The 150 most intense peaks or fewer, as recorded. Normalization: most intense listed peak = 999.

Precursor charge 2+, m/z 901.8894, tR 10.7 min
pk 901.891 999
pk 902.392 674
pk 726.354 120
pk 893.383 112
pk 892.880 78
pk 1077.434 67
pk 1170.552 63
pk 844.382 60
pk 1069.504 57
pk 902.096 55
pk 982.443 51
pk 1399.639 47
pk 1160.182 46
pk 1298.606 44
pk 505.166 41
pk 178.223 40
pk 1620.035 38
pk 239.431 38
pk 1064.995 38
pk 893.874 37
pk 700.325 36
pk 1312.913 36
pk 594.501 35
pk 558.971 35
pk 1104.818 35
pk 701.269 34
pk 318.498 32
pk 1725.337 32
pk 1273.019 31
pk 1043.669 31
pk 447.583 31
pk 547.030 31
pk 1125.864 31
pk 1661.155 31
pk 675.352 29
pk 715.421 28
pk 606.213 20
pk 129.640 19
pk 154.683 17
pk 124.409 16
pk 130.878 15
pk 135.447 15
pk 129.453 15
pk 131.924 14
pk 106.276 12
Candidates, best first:
1. DC[+57.0215]QTGATSANAPNSGSHK - 90%
Elemental formula: C69H111N25O30S
Precursor mass error: -0.4 ppm
Neutral mass: 1801.764 Da
Order not fixed by the main ion series: C2-Q3, G5-A6, S8-A11, P12-K18
Explained peaks: 505.17 b4, 700.33 y15++, 726.35 y7, 844.38 y17++, 892.88 precursor-H2O++, 893.38 precursor-NH3++, 901.89 precursor++, 902.39 precursor++ iso1, 1069.50 y11, 1077.43 b11, 1170.55 y12, 1298.61 y14, 1399.64 y15

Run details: Experimental condition: run type: standard. The peptide ions were fragmented by HCD. The sample consists of synthetic peptides.